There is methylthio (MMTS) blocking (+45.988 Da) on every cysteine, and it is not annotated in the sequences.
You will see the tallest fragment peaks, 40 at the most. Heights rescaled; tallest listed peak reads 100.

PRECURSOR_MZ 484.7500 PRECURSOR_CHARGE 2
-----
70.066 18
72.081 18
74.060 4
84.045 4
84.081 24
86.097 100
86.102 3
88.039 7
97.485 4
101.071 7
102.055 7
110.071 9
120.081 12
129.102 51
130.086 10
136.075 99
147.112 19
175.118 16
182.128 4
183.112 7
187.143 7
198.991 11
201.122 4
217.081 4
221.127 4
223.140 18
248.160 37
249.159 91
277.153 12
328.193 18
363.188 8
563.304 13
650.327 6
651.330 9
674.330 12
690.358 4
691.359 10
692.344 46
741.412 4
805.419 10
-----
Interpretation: YIESLDTK
Estimated probability: 0.99
Not ruled out: n/a
Mods: none
Formula: C43H69N9O16
Precursor mass error: -0.8 ppm
Cleavages seen: 6 of 7
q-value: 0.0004
Taxon: Saccharomyces cerevisiae
Precursor neutral mass: 967.485 Da
Residues whose order the peaks leave open: S4-L5
Annotation: 86.097: imm. L/I; 136.075: imm. Y; 249.159: a2; 129.102: y1-18; 692.344: y6; 248.160: y2; 84.081: imm. K-17; 147.112: y1; 563.304: y5; 674.330: y6-18; 277.153: b2; 130.086: y1-17; 805.419: y7; 363.188: y3; 183.112: int(SL-18); 102.055: imm. E; 88.039: imm. D; 84.045: imm. E-18; 217.081: int(ES); 74.060: imm. T; 201.122: int(SL)

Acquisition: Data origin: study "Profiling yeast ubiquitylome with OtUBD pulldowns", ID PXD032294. Biological source: Saccharomyces cerevisiae. Yeast grown in YPD to mid-log phase and lysed by cryogrinding with NEM. Lysate was native or urea-denatured, then pulled down with OtUBD or control resin and eluted with glycine pH 2.5. Proteins were MMTS-alkylated, trypsin-digested and analysed by LC-MS/MS on a Q Exactive. Experimental condition: material: whole cell lysate, affinity pulldown eluate; medium: YPD; time: mid-exponential phase. Enzyme: trypsin. The instrument used was Q Exactive.